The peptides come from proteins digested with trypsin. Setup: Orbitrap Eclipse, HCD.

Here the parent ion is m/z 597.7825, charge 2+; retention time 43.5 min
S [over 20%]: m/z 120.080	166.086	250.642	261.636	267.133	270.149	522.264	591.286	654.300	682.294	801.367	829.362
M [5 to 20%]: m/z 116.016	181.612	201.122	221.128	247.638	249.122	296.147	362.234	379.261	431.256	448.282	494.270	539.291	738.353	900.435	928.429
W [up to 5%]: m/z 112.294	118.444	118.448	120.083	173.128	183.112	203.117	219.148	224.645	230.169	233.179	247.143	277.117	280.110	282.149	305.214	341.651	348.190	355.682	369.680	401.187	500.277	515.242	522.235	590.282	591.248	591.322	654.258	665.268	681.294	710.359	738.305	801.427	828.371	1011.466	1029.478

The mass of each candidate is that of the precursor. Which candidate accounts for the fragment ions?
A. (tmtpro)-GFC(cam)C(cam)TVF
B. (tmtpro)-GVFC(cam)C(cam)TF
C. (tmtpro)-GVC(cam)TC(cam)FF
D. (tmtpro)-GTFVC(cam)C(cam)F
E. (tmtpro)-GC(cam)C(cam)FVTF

E. Ion types: b and y; matched: 4 for A, 5 for B, 3 for C, 3 for D and 8 for E.

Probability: 99%
Peaks accounted for: 166.086 (y_1), 267.133 (y_2), 362.234 (b_1), 522.264 (b_2), 682.294 (b_3), 829.362 (b_4), 928.429 (b_5), 1029.478 (b_6), 249.122 (y_2-H2O), 348.190 (y_3-H2O), 1011.466 (b_6-H2O), 494.270 (a_2), 654.300 (a_3), 801.367 (a_4), 900.435 (a_5), 173.128 (int(VT-CO)), 183.112 (int(VT-H2O)), 201.122 (int(VT)), 219.148 (int(FV-CO)), 247.143 (int(FV)), 120.080 (imm F), 305.214 (tag ion)